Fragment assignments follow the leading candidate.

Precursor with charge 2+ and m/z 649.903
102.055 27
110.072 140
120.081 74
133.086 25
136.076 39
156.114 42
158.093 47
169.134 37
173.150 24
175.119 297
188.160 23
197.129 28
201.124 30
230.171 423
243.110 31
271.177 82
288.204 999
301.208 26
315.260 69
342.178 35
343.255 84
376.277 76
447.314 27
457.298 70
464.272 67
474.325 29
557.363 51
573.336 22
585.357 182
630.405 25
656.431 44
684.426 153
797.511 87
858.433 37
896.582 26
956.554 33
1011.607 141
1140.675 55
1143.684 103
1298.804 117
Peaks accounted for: 175.119 (y1), 288.204 (y2), 956.554 (y8), 343.255 (b1), 457.298 (b2), 585.357 (b3), 684.426 (b4), 797.511 (b5), 896.582 (b6), 1011.607 (b7), 158.093 (y1-NH3), 271.177 (y2-NH3), 315.260 (a1), 557.363 (a3), 656.431 (a4), 1298.804 (parent), 243.110 (int(NQ)), 342.178 (int(NQV)), 230.171 (tag ion)
Peptide matches:
- [+229.1629]-LNQVLVDIR (prob. 99%)
Molecular formula: C55[13C]4H104N15[15N]O16; Explained intensity: 76%; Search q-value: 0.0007; Species: Homo sapiens; Observed mass: 1297.791 Da; Order taken from the database: none

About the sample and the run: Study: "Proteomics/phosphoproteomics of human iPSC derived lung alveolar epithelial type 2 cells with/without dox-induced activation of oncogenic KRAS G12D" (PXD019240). The sample was sourced from Homo sapiens. Sample details: strain: iPSC line with NKX2-1 GFP and SFTPC tdTomato reporters; material: iPSC-derived alveolar epithelial type 2 cells; genotype: doxycycline-inducible KRAS G12D in AAVS1; extract: whole proteome; tmt mix: doxycycline vs vehicle. The protease used was trypsin. Spectrometer: Q Exactive HF-X. These are deconvoluted peaks, so an ion of higher charge, the precursor included, can appear at its 1+ m/z.